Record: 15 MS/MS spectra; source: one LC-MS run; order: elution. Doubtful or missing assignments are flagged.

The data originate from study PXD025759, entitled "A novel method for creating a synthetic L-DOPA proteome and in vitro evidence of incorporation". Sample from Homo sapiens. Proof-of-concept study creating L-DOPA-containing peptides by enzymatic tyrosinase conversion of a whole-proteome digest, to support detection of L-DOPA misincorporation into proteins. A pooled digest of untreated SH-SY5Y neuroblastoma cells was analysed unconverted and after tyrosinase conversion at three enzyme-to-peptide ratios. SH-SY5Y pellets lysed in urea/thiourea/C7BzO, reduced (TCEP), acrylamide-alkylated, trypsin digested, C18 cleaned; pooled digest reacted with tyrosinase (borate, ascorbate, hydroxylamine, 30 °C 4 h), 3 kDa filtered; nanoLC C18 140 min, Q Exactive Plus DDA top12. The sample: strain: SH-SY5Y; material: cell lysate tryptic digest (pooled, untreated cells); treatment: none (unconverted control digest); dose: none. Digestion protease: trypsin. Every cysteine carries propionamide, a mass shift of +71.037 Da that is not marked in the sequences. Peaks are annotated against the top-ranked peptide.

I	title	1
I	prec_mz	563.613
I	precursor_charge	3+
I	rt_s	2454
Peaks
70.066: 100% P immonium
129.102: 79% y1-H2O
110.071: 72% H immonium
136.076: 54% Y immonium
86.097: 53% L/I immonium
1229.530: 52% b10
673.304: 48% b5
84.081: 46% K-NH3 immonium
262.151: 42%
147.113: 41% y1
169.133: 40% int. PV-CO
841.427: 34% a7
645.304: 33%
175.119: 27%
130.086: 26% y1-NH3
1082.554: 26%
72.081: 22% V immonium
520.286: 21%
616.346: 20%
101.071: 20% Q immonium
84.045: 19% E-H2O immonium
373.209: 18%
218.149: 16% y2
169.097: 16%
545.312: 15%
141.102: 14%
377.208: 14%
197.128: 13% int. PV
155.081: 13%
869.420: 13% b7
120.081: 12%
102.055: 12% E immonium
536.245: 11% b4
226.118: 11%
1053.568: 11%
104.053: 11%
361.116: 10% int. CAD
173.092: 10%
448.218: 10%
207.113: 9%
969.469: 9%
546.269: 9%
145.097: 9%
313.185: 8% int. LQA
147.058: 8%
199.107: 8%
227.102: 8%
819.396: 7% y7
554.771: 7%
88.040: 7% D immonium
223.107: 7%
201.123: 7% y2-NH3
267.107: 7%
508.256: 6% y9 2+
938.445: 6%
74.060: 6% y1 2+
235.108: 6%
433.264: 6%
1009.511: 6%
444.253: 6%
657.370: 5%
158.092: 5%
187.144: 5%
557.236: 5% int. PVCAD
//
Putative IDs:
1. RYESHPVCADLQAK picked at isotope +1 | likely
Observed mass: 1687.817 Da (M+1 peak)

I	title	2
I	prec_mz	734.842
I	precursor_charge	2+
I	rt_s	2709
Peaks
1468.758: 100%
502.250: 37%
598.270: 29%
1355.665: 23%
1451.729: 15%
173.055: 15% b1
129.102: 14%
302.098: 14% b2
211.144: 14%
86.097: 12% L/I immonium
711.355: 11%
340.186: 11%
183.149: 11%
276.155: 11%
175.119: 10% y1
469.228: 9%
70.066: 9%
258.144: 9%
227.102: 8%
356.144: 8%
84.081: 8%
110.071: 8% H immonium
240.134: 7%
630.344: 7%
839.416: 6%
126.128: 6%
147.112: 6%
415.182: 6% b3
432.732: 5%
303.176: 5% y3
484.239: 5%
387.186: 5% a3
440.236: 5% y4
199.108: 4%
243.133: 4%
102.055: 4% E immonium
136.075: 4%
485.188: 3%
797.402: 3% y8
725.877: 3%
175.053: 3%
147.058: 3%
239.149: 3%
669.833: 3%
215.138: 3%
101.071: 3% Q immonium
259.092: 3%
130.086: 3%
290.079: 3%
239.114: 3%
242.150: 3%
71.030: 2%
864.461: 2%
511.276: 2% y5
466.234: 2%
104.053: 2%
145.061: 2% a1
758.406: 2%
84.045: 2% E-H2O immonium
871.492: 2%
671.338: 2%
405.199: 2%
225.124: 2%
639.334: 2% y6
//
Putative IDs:
1. (+43.01)-EELEQASQAHGAR | likely
Observed mass: 1467.669 Da

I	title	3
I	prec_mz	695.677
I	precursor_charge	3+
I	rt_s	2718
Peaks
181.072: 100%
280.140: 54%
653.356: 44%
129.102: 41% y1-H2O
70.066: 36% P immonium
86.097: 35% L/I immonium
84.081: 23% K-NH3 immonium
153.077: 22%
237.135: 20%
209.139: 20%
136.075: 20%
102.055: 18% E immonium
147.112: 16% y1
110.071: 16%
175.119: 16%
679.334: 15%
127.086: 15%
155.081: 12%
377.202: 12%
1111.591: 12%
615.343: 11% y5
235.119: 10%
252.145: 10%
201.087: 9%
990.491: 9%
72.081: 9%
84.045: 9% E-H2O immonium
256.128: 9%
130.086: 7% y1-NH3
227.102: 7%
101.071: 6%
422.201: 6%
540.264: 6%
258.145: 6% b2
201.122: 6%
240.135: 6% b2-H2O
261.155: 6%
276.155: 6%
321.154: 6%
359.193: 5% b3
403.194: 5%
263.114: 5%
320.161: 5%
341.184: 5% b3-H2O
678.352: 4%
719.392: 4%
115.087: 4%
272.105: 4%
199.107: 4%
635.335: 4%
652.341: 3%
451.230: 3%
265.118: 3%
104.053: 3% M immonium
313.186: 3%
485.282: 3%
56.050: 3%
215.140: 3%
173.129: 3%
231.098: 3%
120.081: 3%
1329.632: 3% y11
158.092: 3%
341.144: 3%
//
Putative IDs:
1. KETK(+43.01)PEPMEEDLPENKK | unlikely
Observed mass: 2084.009 Da

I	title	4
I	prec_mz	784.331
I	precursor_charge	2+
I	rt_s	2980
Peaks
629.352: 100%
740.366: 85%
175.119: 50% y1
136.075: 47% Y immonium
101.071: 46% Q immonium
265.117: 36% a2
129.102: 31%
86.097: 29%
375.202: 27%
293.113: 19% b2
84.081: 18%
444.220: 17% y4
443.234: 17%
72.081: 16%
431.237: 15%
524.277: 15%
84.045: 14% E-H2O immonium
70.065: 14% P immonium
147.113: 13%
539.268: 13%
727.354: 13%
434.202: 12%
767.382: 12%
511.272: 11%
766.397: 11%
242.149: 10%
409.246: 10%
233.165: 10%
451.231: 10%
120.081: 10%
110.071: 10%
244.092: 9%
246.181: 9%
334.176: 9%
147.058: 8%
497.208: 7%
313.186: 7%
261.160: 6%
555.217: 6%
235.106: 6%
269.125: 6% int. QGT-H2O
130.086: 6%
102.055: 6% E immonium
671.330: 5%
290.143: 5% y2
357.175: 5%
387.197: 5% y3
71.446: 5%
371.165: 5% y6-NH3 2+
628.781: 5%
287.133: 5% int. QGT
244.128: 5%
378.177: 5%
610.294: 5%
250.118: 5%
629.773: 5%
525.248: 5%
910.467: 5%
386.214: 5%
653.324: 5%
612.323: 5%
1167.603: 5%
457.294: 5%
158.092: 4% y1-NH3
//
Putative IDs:
1. YEQGTGCWQGPN(+0.98)R | possible
Observed mass: 1566.647 Da

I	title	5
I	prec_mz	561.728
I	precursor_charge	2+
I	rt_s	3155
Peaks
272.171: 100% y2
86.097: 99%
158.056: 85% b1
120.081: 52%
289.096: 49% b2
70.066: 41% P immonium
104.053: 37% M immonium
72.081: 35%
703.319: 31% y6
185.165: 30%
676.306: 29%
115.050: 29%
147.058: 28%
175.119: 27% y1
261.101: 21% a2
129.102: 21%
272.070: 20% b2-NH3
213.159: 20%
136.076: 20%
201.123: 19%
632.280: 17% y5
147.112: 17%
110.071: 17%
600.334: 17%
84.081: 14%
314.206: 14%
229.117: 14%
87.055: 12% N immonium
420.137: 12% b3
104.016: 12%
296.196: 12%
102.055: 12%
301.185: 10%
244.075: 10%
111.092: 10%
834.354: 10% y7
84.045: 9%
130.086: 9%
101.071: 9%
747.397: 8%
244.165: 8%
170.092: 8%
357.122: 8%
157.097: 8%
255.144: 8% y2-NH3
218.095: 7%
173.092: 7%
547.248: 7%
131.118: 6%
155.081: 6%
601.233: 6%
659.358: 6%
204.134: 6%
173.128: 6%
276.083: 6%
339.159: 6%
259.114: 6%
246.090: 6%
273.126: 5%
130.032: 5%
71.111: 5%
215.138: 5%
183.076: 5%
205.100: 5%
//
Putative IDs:
1. (+43.01)-NMMAACDPR | probable
Observed mass: 1121.441 Da

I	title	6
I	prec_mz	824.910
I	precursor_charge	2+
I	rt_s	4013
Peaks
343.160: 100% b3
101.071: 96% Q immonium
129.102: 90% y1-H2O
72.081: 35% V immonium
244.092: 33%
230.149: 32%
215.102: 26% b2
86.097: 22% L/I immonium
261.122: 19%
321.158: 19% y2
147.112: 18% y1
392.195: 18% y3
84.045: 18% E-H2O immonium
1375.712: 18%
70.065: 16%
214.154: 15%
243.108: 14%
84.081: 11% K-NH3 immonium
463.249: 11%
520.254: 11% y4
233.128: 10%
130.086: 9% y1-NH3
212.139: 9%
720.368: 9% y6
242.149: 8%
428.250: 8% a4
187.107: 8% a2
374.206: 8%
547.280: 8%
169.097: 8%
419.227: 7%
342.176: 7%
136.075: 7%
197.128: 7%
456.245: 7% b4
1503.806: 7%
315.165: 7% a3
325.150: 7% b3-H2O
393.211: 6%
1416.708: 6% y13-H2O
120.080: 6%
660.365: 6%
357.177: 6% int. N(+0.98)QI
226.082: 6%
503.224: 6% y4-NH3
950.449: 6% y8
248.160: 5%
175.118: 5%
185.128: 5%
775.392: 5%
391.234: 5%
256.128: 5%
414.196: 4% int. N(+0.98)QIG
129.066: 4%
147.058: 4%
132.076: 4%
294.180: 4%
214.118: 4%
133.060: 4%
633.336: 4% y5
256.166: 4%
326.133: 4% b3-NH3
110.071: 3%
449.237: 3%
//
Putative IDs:
1. VN(+0.98)QIGSVTESLQACK | likely
2. VN(+0.98)QIGSVTESIQACK | unlikely
I/L variants: identical fragment masses.
Observed mass: 1647.805 Da

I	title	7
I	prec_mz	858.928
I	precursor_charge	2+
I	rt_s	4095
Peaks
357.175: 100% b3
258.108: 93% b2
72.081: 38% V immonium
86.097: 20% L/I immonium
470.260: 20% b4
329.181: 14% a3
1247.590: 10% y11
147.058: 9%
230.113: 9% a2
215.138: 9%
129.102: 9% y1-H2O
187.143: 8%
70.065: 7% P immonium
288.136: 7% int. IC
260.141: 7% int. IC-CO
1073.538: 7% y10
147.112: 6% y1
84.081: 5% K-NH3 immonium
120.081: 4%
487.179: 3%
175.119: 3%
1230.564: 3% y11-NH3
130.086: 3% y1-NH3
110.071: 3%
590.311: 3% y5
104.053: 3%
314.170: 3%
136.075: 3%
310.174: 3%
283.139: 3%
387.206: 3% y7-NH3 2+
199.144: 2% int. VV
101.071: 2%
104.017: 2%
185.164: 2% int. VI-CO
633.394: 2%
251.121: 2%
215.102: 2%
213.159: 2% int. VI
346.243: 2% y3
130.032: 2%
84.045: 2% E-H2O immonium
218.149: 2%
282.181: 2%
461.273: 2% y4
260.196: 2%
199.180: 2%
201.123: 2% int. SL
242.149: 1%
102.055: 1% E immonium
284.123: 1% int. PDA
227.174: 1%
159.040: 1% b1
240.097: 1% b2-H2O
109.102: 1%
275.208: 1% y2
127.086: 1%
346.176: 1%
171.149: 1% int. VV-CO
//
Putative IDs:
1. (+43.01)-DVVICPDASLEDAKK | probable
Source protein: Parkinson disease protein 7 (PARK7, Q99497) | Observed mass: 1715.841 Da

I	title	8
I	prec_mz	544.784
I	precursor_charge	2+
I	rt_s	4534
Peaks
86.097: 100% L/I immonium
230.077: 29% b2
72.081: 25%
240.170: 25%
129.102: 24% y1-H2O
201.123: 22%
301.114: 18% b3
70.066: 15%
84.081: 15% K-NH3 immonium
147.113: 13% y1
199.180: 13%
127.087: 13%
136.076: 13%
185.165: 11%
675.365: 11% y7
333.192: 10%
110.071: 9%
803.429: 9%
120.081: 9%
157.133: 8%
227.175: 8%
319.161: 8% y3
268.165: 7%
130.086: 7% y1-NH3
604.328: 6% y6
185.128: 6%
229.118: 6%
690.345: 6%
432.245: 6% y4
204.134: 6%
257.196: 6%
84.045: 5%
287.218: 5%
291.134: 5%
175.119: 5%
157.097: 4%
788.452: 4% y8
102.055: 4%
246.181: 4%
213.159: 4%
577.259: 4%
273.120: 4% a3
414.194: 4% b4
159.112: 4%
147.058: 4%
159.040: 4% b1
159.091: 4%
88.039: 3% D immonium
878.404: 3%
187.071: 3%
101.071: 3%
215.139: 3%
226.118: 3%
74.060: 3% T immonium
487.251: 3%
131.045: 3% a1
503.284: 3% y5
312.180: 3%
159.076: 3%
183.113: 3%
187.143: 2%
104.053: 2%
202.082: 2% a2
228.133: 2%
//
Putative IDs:
1. (+43.01)-DAALATALGDK | probable
Source protein: Lamin-B1 (LMNB1, P20700) | Observed mass: 1087.553 Da

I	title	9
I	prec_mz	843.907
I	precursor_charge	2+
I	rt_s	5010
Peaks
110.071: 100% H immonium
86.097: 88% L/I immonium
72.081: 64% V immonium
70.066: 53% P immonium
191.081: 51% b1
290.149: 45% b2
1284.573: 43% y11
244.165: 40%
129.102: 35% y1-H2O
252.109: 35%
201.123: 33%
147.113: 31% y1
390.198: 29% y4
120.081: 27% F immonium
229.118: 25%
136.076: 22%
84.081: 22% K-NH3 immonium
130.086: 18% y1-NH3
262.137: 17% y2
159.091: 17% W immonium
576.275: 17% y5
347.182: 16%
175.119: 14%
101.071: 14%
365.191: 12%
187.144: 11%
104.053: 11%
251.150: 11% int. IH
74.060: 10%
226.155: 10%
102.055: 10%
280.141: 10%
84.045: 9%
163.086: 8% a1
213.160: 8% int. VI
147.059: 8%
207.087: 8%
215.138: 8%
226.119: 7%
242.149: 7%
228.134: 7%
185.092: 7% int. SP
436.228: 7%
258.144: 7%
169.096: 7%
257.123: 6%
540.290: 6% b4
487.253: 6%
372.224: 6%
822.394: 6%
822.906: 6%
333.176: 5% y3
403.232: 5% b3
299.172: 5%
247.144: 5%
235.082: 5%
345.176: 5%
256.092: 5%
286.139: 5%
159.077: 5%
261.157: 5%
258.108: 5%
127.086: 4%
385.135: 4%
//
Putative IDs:
1. (+43.01)-FVIHCNSPVWGADK | probable
Source protein: Core histone macro-H2A.1 (MACROH2A1, O75367) | Observed mass: 1685.799 Da

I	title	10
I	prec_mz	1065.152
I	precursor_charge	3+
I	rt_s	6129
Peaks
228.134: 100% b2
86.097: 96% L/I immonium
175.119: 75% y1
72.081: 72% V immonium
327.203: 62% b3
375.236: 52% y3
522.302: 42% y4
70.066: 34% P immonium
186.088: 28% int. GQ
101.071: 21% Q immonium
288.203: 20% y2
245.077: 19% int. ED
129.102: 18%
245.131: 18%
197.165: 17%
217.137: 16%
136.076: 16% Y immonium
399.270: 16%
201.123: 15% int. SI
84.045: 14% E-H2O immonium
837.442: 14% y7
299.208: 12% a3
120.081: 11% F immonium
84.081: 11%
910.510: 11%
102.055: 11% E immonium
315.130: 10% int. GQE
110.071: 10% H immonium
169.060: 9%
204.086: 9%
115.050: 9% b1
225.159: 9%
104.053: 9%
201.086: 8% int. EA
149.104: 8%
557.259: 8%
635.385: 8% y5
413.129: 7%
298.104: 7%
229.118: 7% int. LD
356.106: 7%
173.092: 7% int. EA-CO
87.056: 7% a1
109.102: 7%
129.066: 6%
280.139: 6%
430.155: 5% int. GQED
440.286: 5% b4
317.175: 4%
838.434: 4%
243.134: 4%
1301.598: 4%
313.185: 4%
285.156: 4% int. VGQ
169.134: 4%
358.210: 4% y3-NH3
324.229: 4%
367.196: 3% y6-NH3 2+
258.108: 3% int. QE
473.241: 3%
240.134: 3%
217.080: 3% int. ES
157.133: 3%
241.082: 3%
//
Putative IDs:
1. (+43.01)-ALVLDCHYPEDEVGQEDEAESDIFSIR | possible
Observed mass: 3192.434 Da

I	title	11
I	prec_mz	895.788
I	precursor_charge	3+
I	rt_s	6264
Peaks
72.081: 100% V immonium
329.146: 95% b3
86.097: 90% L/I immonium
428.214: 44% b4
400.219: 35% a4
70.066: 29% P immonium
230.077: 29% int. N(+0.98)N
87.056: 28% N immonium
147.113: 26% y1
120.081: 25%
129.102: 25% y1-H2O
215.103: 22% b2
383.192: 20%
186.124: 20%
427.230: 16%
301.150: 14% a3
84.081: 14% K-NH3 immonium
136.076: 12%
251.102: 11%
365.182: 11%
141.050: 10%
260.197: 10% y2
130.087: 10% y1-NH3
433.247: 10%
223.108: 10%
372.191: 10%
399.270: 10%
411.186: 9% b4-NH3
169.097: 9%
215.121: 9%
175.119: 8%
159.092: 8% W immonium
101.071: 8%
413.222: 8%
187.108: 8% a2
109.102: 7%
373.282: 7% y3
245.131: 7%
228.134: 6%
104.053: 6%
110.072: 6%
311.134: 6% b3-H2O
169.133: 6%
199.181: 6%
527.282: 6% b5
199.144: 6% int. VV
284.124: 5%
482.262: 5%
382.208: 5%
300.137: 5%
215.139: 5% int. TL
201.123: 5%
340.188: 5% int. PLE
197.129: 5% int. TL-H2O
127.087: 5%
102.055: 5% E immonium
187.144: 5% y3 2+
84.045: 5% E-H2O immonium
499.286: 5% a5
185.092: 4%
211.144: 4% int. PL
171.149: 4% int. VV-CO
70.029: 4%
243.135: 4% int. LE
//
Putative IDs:
1. VN(+0.98)NVVWDLDRPLEEDCTLELLK | likely
Observed mass: 2684.342 Da

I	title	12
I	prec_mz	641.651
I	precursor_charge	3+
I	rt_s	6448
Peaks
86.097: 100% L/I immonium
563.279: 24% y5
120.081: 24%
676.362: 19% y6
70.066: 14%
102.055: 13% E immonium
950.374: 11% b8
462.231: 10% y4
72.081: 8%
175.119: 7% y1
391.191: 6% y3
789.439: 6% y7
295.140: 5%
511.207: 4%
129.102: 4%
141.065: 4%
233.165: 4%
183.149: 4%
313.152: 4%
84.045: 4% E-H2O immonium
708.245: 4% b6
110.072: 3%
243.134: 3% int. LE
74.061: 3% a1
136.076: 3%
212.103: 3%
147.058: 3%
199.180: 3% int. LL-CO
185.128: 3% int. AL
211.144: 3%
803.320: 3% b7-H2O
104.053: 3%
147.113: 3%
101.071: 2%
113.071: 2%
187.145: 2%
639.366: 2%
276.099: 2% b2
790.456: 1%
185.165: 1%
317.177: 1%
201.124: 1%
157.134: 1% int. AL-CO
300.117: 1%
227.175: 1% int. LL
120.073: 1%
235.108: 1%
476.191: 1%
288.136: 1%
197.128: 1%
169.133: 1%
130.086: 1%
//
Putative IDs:
1. TCESDTLEALLLTASER | confident
Source protein: UDP-glucose:glycoprotein glucosyltransferase 1 (UGGT1, Q9NYU2) | Observed mass: 1921.931 Da

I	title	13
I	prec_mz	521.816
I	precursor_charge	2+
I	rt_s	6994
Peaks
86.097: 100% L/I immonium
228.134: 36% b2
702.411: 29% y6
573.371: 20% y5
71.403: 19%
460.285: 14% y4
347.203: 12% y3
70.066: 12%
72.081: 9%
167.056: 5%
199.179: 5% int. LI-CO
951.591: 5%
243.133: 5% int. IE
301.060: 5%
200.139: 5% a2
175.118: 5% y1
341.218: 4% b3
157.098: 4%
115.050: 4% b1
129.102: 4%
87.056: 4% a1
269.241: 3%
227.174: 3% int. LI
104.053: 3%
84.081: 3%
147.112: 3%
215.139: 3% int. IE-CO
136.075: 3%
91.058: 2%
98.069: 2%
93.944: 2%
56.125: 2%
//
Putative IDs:
1. (+43.01)-ALIEILATR | probable
Source protein: Annexin A6 (ANXA6, P08133) | Observed mass: 1041.617 Da

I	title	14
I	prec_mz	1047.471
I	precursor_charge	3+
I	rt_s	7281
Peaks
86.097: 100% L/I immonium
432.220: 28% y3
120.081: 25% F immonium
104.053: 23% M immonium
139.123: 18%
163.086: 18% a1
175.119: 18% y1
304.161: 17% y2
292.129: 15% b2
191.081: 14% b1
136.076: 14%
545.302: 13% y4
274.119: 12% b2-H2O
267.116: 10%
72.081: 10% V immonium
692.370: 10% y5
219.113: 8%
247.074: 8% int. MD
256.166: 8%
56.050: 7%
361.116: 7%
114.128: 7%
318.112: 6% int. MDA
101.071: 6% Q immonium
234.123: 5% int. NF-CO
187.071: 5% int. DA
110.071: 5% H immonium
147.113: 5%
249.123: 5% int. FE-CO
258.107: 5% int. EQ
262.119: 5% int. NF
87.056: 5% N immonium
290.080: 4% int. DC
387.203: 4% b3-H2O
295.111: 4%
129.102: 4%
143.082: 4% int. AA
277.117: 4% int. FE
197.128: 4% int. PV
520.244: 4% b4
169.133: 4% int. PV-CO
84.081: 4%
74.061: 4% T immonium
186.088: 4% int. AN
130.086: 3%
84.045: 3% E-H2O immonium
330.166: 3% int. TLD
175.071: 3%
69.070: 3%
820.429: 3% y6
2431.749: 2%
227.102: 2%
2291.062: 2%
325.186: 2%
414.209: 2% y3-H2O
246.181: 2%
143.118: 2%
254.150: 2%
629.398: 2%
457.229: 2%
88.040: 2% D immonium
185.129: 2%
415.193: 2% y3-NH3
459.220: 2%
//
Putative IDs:
1. (+43.01)-FTLDCTHPVEDGIMDAANFEQFLQER | possible
Observed mass: 3139.391 Da

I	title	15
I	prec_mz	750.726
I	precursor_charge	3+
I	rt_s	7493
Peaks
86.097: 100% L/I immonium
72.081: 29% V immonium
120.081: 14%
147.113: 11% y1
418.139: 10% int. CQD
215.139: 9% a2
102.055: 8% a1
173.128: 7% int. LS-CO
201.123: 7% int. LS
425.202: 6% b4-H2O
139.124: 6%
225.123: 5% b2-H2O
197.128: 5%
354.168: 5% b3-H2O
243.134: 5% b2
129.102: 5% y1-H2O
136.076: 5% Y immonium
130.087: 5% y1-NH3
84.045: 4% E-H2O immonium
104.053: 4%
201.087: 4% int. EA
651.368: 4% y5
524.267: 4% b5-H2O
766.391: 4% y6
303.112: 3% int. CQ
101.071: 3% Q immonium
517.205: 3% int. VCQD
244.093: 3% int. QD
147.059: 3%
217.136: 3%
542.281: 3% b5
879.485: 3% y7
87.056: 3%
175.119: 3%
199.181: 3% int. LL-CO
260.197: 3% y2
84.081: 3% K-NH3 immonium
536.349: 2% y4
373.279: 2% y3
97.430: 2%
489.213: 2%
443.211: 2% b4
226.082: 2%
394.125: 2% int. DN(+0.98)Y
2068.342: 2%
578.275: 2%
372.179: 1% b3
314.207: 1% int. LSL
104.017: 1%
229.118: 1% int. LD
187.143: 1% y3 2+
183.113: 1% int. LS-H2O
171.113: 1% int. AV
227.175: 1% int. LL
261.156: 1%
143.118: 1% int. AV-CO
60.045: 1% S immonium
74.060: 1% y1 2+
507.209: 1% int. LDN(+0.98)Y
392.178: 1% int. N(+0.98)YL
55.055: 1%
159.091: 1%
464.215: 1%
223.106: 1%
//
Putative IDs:
1. ELEAVCQDVLSLLDN(+0.98)YLIK | confident
Source protein: 14-3-3 protein gamma (YWHAG, P61981) | Observed mass: 2249.156 Da